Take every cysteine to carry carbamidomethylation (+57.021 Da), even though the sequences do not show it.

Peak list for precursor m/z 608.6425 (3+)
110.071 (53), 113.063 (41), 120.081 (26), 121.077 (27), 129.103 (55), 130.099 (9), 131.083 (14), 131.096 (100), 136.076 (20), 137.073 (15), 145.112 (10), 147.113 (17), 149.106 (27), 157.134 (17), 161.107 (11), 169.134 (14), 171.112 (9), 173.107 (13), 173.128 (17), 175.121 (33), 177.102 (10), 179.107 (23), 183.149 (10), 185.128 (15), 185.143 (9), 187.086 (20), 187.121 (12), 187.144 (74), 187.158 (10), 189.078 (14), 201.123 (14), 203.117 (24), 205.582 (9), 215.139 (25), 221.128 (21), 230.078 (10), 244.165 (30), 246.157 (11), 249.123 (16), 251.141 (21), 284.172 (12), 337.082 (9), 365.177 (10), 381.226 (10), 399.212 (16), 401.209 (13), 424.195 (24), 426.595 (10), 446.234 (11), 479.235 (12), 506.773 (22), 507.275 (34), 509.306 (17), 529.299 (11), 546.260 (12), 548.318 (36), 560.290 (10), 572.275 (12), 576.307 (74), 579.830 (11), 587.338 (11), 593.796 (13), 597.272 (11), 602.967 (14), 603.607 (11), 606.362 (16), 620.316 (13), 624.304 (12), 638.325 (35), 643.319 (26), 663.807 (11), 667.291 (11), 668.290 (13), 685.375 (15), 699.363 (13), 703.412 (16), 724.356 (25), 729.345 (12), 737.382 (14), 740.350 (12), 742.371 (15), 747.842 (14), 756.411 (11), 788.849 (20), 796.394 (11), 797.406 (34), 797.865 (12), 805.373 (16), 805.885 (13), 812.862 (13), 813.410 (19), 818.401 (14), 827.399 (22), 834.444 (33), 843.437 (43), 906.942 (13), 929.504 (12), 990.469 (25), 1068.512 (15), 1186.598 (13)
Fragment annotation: immonium H = 110.071, immonium F = 120.081, y1-H2O = 129.103, y1 = 147.113, a2 = 187.144, b2 = 215.139, y2 = 244.165, y3 = 381.226, y10++ = 593.796, precursor-NH3+++ = 602.967, b7-H2O = 620.316, b7 = 638.325, y5 = 643.319, y13-H2O++ = 724.356, y6 = 756.411, y15-H2O++ = 796.394, b9 = 834.444, y7 = 843.437, y8 = 990.469, b11 = 1068.512, y10 = 1186.598
Possible peptides:
  TISGHAAPVM[Oxidation]SIDFHPK, firm, 99%
Modified residues: oxidation on M10 | Elemental formula: C81H126N22O24S | Calculated mass: 1822.9036 Da | Precursor mass error: +1.1 ppm | Matched intensity: 29% | Protein match: Transcriptional corepressor LEUNIG_HOMOLOG (LUH, O48847) | Order not shown by the fragments: T1-I2, S3-A7, P8-V9, D13-F14

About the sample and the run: Sample organism: Arabidopsis thaliana. The sample: material: aerial parts; treatment: wind 4 m/s for 5 min; genotype: MKK1-TurboID transgenic. The data come from Orbitrap Fusion Lumos.